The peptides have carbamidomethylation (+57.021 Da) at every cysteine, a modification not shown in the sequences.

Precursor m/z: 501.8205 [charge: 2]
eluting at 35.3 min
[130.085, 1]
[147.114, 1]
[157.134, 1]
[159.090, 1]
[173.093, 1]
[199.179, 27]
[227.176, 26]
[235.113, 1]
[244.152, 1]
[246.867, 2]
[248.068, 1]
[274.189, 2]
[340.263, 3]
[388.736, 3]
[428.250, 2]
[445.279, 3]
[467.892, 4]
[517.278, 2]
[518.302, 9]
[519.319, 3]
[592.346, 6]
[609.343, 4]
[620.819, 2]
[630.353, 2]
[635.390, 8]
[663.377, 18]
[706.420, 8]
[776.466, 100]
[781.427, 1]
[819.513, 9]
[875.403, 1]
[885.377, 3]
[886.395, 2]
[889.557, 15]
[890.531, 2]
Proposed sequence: ILLAFQAVK, 0.99
Modifications: none
Mass error: -0.9 ppm
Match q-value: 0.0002
Precursor neutral mass: 1001.626 Da
Interpreted peaks: y1 at 147.114; y4 at 445.279; y5 at 592.346; y6 at 663.377; y7 at 776.466; y7++ at 388.736; y8 at 889.557; b2 at 227.176; b3 at 340.263; y1-NH3 at 130.085; y4-NH3 at 428.250; a2 at 199.179

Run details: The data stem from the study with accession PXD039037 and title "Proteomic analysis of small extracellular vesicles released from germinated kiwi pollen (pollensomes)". Derived from Actinidia chinensis. Sample details: material: extracellular vesicles from pollen; treatment: germinated pollen; medium: germination medium (10% sucrose, boric acid, calcium nitrate). The protease used was trypsin. The measurements were made on TripleTOF 6600.